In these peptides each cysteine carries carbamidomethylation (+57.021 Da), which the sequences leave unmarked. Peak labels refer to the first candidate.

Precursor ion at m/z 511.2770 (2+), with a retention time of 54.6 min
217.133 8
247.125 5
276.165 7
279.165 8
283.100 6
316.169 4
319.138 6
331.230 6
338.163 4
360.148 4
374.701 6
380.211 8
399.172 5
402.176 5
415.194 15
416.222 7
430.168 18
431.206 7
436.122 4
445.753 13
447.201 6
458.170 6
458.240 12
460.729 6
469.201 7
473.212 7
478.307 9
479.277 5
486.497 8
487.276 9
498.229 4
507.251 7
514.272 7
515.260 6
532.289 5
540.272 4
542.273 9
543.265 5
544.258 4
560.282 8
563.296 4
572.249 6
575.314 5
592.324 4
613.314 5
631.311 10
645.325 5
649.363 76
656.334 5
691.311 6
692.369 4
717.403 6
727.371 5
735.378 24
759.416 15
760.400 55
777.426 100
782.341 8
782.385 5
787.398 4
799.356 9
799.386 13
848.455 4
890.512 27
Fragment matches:
ion	m/z
y3 +LAK	331.230
y4 +F	478.307
y6 +GN	649.363
y7 +Q	777.426
y8 +I	890.512
y8(2+)	445.753
b5	544.258
b6 +F	691.311
y5-NH3	575.314
y7-NH3	760.400
a2	217.133
internal GNF	319.138
internal QGNF	447.201
Sequences that fit: {"MIQGNFLAK": "98%"}
PTMs: none
Bonds covered: 5 of 8
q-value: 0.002
Measured neutral mass: 1020.539 Da
Order taken from the database: G4-N5, L7-K9

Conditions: Origin (species): Flavobacterium johnsoniae. The digestion used trypsin. Mass spectrometer: timsTOF Pro.